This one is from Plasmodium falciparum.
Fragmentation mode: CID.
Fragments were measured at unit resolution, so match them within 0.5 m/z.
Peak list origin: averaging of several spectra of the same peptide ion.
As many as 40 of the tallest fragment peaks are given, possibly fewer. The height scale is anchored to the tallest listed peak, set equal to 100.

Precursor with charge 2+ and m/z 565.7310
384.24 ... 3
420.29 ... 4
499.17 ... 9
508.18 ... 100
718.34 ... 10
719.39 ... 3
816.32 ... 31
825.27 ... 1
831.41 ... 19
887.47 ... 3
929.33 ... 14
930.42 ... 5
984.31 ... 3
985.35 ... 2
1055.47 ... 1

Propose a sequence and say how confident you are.
1. SNIS(ph)DNLC(cam)K (confidence 99%)

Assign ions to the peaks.
  816.32 y6
  831.41 y7-H3PO4
  929.33 y7
  718.34 y6-H3PO4
  499.17 b5-H3PO4
  930.42 y7 iso1
  420.29 y3
  719.39 y6-H3PO4 iso1
  384.24 b4-H3PO4
  984.31 b8
  985.35 b8 iso1

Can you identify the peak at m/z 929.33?
For m/z 929.33, the assignment is y7: the last 7 residues (ISDNLCK), charge 1+.

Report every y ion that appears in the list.
y3, y6 and y7.